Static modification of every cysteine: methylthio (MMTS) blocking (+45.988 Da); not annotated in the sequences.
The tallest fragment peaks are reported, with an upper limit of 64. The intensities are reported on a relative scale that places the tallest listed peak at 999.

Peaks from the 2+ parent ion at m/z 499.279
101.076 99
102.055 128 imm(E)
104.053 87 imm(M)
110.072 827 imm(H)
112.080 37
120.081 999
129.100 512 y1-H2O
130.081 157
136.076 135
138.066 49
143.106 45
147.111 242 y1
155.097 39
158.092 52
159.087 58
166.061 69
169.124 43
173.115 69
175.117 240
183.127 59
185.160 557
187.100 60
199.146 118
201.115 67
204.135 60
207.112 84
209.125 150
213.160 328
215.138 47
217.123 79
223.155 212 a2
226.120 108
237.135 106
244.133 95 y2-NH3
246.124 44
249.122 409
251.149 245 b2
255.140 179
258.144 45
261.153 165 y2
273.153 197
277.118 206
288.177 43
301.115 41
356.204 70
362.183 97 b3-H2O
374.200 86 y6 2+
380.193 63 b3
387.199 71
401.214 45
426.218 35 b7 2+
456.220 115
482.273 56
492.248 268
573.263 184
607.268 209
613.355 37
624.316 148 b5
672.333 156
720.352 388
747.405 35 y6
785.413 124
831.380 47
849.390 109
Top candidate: HLEIMINK
Chance of being right: 98%
Mods: none
Formula: C44H76N12O12S
Theoretical neutral mass: 996.5426 Da
Intensity explained: 30%
Bond coverage: 5 of 7
From protein: Sterol carrier protein 2 (SCP2, Q07598)
Protein positions: 146-153
Neutral mass: 996.543 Da
Residues the ladder does not order: H1-L2, I4-M5

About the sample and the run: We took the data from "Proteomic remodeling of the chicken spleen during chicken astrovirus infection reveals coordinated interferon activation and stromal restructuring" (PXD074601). The sample originates from Gallus gallus. Conditions of this sample: strain: specific-pathogen-free White Leghorn; material: spleen; time: 4 days post-infection. Digested with trypsin. Mass spectrometer used: Q Exactive.